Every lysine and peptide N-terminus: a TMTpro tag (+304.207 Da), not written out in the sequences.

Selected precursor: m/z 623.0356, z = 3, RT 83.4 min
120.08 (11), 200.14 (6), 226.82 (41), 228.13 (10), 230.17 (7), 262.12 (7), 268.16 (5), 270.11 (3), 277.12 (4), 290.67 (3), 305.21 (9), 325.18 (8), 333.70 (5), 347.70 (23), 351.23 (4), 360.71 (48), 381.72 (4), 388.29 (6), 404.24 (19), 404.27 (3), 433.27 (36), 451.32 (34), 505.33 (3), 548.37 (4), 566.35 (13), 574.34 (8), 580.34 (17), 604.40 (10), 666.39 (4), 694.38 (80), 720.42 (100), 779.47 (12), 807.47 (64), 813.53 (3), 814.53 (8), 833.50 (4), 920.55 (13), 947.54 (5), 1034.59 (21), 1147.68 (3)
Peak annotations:
- y1 +K, 451.32
- y2 +D, 566.35
- y4 +PG, 720.42
- y4(2+), 360.71
- y5 +L, 833.50
- y6 +N, 947.54
- b1 +Q, 433.27
- b2 +F, 580.34
- b3 +N, 694.38
- b4 +L, 807.47
- b5 +L, 920.55
- b6 +N, 1034.59
- b7 +L, 1147.68
- a3, 666.39
- a4, 779.47
- internal-NL-CO, 200.14
- internal-NL, 228.13
- internal-FN, 262.12
- internal-LPG, 268.16
- internal-PGD, 270.11
- internal-NLP, 325.18
- immonium F, 120.08
- whole tag, 305.21
Hits:
  QFNLLNLPGDK | 99%
Mods: only the fixed ones
Elemental formula: C73[13C]14H141N17[15N]4O23
Theoretical neutral mass: 1866.0860 Da
Cleavages seen: 9 of 10
Species: Bdellovibrio bacteriovorus
Residues whose order the peaks leave open: P8-G9

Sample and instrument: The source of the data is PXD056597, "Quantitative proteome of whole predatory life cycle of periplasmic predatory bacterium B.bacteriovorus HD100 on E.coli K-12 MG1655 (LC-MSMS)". Organism(s): Bdellovibrio bacteriovorus HD100. The protease used was trypsin. These spectra were measured on Orbitrap Fusion Lumos.